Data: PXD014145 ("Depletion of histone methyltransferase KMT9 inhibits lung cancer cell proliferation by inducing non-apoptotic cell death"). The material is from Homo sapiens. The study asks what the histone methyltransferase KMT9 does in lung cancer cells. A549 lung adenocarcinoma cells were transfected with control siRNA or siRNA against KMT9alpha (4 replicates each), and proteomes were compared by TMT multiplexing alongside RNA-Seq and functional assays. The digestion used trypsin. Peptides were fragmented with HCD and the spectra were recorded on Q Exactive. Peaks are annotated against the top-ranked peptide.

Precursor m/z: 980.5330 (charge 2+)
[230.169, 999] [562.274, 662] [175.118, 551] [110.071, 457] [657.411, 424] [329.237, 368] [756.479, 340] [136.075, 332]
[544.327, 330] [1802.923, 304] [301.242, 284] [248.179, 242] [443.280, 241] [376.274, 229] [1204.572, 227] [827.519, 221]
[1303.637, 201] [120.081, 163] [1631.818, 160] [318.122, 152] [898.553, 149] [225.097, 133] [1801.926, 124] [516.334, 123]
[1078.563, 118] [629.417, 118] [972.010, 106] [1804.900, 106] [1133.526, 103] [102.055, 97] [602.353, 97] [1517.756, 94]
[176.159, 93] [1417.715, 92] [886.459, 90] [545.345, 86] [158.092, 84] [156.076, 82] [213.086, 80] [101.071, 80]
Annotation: y1-NH3 158.092, y1 175.118, cleaved tag 230.169, a1 301.242, y2-NH3 318.122, b1 329.237, b2 443.280, a3 516.334, b3 544.327, y4 562.274, a4 629.417, b4 657.411, b5 756.479, b6 827.519, b7 898.553, precursor-NH3++ 972.010, y10 1133.526, y11 1204.572, y12 1303.637, y14 1517.756, y15 1631.818
Proposed peptide: [+229.1629]-VNTLVAAANSLDNLC[+57.0215]R (very high)
Elemental formula: C79[13C]4H143N24[15N]O27S
Calculated monoisotopic mass: 1959.0410 Da
Cleavages seen: 9 of 15
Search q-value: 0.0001
Measured neutral mass: 1959.051 Da
Order not fixed by the main ion series: A8-D12, N13-C15